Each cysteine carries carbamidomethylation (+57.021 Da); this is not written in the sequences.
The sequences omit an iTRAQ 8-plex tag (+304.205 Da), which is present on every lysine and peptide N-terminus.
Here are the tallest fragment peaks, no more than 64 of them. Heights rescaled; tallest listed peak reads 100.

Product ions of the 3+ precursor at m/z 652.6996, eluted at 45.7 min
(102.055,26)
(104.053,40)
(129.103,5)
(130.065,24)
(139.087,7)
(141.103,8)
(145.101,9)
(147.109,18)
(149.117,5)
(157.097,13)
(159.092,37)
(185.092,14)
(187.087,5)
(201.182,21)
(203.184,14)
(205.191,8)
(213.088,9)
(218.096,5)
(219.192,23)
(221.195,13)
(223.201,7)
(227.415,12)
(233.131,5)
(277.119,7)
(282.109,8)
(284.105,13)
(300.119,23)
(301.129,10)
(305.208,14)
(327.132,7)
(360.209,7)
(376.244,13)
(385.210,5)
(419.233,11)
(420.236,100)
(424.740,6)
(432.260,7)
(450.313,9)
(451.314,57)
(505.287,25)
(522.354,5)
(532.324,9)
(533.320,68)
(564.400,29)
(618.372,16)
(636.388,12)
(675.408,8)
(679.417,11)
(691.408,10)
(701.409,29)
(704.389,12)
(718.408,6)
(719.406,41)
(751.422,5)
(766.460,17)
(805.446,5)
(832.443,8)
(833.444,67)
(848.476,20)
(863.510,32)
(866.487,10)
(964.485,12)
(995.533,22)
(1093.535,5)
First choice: AELTFELPDNAK [very high, 99%]
Molecular formula: C74[13C]14H142N20[15N]2O27; Precursor error: -2.8 ppm; Share of listed intensity explained: 26%; Bond coverage: 11 of 11; From protein: Transmembrane p24 trafficking protein 3 (TMED3, A0A452DXF0); Precursor neutral mass: 1955.077 Da; Order not fixed by the main ion series: none
Fragment ions: immonium E (102.055), b1 (376.244), y5++ (424.740), y1 (451.314), b2 (505.287), y2 (522.354), b3 (618.372), y3 (636.388), b4-H2O (701.409), b4 (719.406), y4 (751.422), y5 (848.476), b5 (866.487), b6 (995.533)

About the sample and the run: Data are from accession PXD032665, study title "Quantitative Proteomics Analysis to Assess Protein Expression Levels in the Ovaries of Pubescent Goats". Derived from Capra hircus. Experimental condition: strain: Anhui white goat; material: ovary; itraq mix: prepubertal and pubertal ovaries. Digestion protease: trypsin. The data come from Q Exactive HF.